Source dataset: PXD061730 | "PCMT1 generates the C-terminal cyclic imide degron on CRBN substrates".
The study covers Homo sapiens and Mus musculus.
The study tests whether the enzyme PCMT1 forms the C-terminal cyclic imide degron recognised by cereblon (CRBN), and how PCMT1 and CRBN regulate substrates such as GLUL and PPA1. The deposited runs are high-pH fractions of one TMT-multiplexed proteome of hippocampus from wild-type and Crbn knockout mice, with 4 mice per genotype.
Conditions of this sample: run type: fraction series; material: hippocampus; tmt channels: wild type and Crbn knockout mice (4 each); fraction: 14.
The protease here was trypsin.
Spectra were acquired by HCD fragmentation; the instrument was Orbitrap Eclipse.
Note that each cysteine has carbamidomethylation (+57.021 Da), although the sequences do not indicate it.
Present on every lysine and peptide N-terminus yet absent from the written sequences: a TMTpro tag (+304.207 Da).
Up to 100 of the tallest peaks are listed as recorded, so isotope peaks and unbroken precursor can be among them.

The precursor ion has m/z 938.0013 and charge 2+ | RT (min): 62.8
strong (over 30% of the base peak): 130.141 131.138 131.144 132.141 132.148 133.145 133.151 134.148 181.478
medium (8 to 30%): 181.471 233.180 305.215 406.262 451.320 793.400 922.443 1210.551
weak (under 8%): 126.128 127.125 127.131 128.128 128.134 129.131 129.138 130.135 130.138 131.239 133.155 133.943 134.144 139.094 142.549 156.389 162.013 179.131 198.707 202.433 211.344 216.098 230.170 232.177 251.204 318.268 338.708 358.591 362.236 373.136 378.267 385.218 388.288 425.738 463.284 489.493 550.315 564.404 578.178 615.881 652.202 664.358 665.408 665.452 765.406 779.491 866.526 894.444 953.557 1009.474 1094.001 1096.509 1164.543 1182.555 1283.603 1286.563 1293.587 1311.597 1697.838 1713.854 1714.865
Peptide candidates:
- TGSNEESSNTIK - 99%
Mods: only the fixed ones | Share of listed intensity explained: 79% | Cleavages seen: 11 of 11 | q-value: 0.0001 | Protein match: Exophilin-5 (Exph5, Q0VAV2) | Organism: Mus musculus | Order not shown by the fragments: none
Matched peaks: tag reporter (126.128) | tag reporter (127.125) | tag reporter (127.131) | tag reporter (128.128) | tag reporter (128.134) | tag reporter (129.131) | tag reporter (129.138) | tag reporter (130.135) | tag reporter (130.138) | tag reporter (130.141) | tag reporter (131.138) | tag reporter (131.144) | tag reporter (132.141) | tag reporter (132.148) | tag reporter (133.145) | tag reporter (133.151) | tag reporter (133.155) | tag reporter (134.144) | tag reporter (134.148) | intact tag (305.215) | NEE internal (373.136) | a1 (378.267) | b1 (406.262) | y1 (451.320) | b2 (463.284) | b3 (550.315) | y2 (564.404) | b4 (664.358) | y3 (665.452) | a5 (765.406) | y4 (779.491) | b5 (793.400) | y5 (866.526) | a6 (894.444) | b6 (922.443) | y6 (953.557) | b7 (1009.474) | b8 (1096.509) | a9 (1182.555) | b9 (1210.551) | a10 (1283.603) | b10-H2O (1293.587) | b10 (1311.597)